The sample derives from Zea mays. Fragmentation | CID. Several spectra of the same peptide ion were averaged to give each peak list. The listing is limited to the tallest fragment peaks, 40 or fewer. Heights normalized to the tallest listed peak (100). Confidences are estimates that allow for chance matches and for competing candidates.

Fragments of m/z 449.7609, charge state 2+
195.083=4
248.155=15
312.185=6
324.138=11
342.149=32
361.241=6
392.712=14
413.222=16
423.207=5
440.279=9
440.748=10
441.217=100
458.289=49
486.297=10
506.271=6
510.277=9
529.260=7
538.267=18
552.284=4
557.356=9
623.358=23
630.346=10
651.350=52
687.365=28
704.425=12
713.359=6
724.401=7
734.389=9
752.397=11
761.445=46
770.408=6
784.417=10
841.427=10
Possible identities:
  HGFVPLTK (high)
Matched intensity: 80%; Residues the ladder does not order: none
What each peak is: {"441.217": "b4", "651.350": "b6", "458.289": "y4", "761.445": "y7", "342.149": "b3", "623.358": "a6", "538.267": "b5", "413.222": "a4", "248.155": "y2", "704.425": "y6", "324.138": "b3-H2O", "752.397": "b7", "440.748": "p-H2O++", "510.277": "a5", "440.279": "y4-H2O", "734.389": "b7-H2O", "557.356": "y5", "724.401": "a7", "361.241": "y3", "312.185": "int PLT", "423.207": "b4-H2O", "195.083": "b2"}